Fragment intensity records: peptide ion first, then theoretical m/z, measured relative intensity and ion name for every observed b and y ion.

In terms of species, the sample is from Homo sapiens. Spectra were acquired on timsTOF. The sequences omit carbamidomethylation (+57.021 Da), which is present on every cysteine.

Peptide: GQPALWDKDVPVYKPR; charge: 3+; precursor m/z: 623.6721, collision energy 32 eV
(272.172 398) "y2"
(380.229 150) "y6++"
(400.267 369) "y3"
(551.324 456) "y9++"
(555.783 262) "b10++"
(563.330 320) "y4"
(608.838 340) "y10++"
(662.398 606) "y5"
(701.878 587) "y11++"
(758.420 388) "y12++"
(759.451 718) "y6"
(793.938 383) "y13++"
(842.464 999) "y14++"
(858.520 446) "y7"
(973.547 107) "y8"
(1101.641 354) "y9"
(1110.558 238) "b10"
(1216.668 412) "y10"

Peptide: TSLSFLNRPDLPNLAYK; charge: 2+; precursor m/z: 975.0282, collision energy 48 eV
(310.176 999) "y2"
(381.213 258) "y3"
(536.271 413) "b5"
(649.356 339) "b6"
(705.393 155) "y6"
(818.477 126) "y7"
(919.500 310) "b8"
(1016.552 57) "b9"
(1030.557 436) "y9"
(1131.579 385) "b10"
(1244.663 144) "b11"

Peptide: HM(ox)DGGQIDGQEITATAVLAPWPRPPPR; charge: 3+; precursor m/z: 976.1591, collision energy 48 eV
(400.129 452) "b3"
(466.277 171) "y4"
(537.304 640) "y9++"
(642.230 418) "b6"
(735.320 615) "b14++"
(870.341 401) "b8"
(936.528 999) "y17++"
(1002.563 367) "y8"
(1086.582 512) "y20++"
(1264.174 307) "y24++"
(1297.548 102) "b12"
(1321.688 154) "y25++"